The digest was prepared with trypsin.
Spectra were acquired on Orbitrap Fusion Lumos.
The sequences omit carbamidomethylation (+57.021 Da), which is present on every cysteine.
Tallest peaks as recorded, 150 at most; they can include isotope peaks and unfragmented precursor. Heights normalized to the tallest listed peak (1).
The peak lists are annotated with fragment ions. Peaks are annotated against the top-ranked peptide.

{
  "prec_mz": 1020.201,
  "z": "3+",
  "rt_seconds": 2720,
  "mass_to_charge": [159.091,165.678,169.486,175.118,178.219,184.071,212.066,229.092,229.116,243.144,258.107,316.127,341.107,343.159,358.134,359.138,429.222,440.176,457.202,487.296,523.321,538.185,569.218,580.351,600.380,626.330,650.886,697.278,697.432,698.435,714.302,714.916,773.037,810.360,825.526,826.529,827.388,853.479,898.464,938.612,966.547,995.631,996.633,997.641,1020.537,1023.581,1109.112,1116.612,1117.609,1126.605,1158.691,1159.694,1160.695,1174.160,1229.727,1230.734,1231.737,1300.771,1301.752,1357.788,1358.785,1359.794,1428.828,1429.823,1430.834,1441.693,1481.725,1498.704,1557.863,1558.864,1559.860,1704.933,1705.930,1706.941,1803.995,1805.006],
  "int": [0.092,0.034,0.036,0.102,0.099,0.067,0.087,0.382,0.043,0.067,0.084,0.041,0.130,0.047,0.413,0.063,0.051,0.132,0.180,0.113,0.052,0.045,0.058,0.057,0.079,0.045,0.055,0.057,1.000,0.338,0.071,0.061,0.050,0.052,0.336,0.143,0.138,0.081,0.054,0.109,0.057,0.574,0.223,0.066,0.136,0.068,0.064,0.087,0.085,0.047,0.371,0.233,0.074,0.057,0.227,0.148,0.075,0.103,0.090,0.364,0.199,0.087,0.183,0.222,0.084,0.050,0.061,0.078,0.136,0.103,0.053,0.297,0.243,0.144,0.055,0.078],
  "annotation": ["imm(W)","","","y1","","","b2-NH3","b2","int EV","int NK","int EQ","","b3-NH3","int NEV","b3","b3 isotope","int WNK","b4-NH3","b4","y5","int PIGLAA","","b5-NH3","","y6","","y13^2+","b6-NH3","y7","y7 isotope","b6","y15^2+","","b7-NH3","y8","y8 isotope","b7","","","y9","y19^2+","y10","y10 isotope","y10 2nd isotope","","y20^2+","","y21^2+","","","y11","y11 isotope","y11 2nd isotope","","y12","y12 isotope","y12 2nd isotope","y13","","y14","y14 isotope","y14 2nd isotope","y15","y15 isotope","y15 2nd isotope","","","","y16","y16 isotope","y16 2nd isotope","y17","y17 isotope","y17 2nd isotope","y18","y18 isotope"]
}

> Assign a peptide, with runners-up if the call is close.
1. NNEVEQIWNKVFEAGAAYGIKPIGLAAR | 0.99

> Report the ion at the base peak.
m/z 697.432 = y7; the last 7 residues (PIGLAAR), charge 1+.

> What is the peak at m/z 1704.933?
That peak, m/z 1704.933, is y17: the last 17 residues (FEAGAAYGIKPIGLAAR), charge 1+.